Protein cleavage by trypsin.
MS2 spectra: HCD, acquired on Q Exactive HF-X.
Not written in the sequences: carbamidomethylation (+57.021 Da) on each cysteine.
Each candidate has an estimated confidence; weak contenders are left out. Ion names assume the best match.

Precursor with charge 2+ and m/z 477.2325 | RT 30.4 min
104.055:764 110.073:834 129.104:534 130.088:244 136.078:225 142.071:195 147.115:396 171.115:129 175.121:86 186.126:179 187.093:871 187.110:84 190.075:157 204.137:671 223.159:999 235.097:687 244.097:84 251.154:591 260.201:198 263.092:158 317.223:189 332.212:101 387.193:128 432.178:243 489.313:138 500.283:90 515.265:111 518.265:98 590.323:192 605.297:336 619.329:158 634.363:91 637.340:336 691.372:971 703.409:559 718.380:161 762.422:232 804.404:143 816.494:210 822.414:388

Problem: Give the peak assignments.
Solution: y1+ +K = 147.115 | y2+ +I = 260.201 | y5+ +SNE = 590.323 | y6+ +T = 691.372 | y7+ +M = 822.414 | b2+ +MM = 263.092 | y1-H2O+ = 129.104 | y1-NH3+ = 130.088 | y7-H2O+ = 804.404 | a2+ = 235.097 | internal TSNE = 432.178 | imm(M) = 104.055

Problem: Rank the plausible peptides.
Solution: MMTSNEIK
P(correct): 0.99
Likely interfering peptide: HIVDTAIGK, 2+, precursor 477.28. Ions: y2+ = 204.137 | b2+ = 251.154 | y3+ = 317.223 | y5+ = 489.313 | b6+ = 637.340 | y7+ = 703.409 | y8+ = 816.494